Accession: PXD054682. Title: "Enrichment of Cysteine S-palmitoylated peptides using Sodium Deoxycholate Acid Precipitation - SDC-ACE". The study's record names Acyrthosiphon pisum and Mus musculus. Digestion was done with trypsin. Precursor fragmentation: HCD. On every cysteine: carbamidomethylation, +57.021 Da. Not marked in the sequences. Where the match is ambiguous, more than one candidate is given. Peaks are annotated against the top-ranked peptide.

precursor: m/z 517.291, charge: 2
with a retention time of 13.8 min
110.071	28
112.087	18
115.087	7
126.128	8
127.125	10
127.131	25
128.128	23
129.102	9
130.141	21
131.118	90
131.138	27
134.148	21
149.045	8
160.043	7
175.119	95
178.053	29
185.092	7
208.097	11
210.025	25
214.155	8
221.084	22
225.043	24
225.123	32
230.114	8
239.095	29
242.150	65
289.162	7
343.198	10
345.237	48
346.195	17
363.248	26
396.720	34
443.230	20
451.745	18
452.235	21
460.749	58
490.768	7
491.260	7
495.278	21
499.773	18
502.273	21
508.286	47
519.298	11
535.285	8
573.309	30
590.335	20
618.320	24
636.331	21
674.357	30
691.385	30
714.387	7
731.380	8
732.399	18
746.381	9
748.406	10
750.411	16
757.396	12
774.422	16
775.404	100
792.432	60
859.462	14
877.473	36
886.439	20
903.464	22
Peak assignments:
* 112.087 = imm(R-NH3)
* 175.119 = y1
* 214.155 = a2
* 225.123 = b2-NH3
* 230.114 = internal QT
* 242.150 = b2
* 343.198 = b3
* 346.195 = y6 2+
* 396.720 = y7 2+
* 451.745 = y8-H2O 2+
* 452.235 = y8-NH3 2+
* 460.749 = y8 2+
* 502.273 = y4-NH3
* 508.286 = p-H2O 2+
* 519.298 = y4
* 573.309 = y5-NH3
* 590.335 = y5
* 674.357 = y6-NH3
* 691.385 = y6
* 774.422 = y7-H2O
* 775.404 = y7-NH3
* 792.432 = y7
* 859.462 = b8
* 903.464 = y8-NH3
Suggested sequence: LQTTATSRR (99%)
Modifications: none
Formula: C41H76N16O15
Theoretical neutral mass: 1032.5676 Da
Share of listed intensity explained: 50%
Bonds covered: 6 of 8
Taxon: Mus musculus